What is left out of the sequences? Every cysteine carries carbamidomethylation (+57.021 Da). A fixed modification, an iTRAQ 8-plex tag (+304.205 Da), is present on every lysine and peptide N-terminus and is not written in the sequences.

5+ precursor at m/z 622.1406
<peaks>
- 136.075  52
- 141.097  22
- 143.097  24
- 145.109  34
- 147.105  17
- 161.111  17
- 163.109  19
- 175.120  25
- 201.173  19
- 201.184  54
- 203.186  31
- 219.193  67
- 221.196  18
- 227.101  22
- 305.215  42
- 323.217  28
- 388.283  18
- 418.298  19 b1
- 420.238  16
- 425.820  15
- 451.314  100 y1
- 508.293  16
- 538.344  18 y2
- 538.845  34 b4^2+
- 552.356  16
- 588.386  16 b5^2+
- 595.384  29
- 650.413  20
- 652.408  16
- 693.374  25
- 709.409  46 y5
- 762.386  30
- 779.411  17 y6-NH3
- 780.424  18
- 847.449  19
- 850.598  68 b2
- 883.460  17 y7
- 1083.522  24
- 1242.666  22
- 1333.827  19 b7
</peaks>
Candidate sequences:
1. LKPEVGTTGSDGSSEVASSGGGSK, 90%
Modifications: only the fixed ones; Elemental formula: C109[13C]21H220N35[15N]3O48; Mass error: +3.5 ppm; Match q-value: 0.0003; Order taken from the database: P3-E4, G6-T7, T8-A17

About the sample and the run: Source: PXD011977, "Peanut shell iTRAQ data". In terms of species, the sample is from Arachis hypogaea. Sample conditions: run type: fraction series; material: shell; extract: high-pH reversed-phase peptide fraction; itraq channels: mixed treatment conditions. Digested with trypsin. Instrument | TripleTOF 5600.